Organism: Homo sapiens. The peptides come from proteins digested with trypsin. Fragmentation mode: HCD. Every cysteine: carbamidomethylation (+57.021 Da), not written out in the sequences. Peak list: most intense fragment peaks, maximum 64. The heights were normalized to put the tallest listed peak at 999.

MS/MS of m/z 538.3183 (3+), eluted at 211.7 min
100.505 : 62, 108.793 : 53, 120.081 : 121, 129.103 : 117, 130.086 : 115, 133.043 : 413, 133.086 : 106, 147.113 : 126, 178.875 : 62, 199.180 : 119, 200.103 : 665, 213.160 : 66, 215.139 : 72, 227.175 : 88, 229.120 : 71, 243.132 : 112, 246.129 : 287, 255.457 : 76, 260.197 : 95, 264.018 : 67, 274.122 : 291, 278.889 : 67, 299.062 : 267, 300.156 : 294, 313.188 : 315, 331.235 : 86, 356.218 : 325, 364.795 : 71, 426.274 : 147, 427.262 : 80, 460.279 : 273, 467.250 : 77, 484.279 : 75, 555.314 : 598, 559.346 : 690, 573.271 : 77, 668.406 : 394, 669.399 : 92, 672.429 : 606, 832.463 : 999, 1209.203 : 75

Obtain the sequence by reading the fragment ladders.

With a charge of 3+, the precursor at m/z 538.3183 amounts to 1611.933 Da as a neutral molecule.

We read the y series from the C-terminus, starting from water plus a proton (19.018):
y1 147.113: +128.095 = K
y2 260.197: +113.084 = L/I
y3 331.235: +71.038 = A
y4 460.279: +129.044 = E
y5 559.346: +99.067 = V
y6 672.429: +113.083 = L/I
y7 832.463: +160.034 = C(+57.02)
What is left from the last y ion to MH+: 780.48 = an unassigned stretch

b ions in order from the N-terminus, measured from a proton (1.007):
b2 200.103: +199.096 = a gap that could be A + Q
b3 313.188: +113.085 = L/I
b4 426.274: +113.086 = L/I
b5 555.314: +129.040 = E
b6 668.406: +113.092 = L/I

Joining the ladders at b 668.406 and y 832.463: 113.08 = L/I

Partial sequence: <199.096>LLELLCLVEALK. Each L may be isoleucine.

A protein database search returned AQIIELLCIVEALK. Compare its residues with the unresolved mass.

AQ accounts for the 199.096 gap (calc. 199.096).
Its calculated mass is 1611.927 Da, and the precursor gives 1611.933.

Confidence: secure, 99%
Marked peaks:
y1-H2O	129.10
y1-NH3	130.09
Imm-C(cam)	133.04
y1	147.11
internal-II-CO	199.18
b2	200.10
internal-IV	213.16
internal-IE-CO	215.14
internal-II	227.18
internal-VE	229.12
internal-IE	243.13
internal-LC-CO	246.13
y2	260.20
internal-LC	274.12
internal-VEA	300.16
b3	313.19
y3	331.24
internal-IIE	356.22
b4	426.27
y4	460.28
internal-QIIE	484.28
b5	555.31
y5	559.35
b6	668.41
y6	672.43
y7	832.46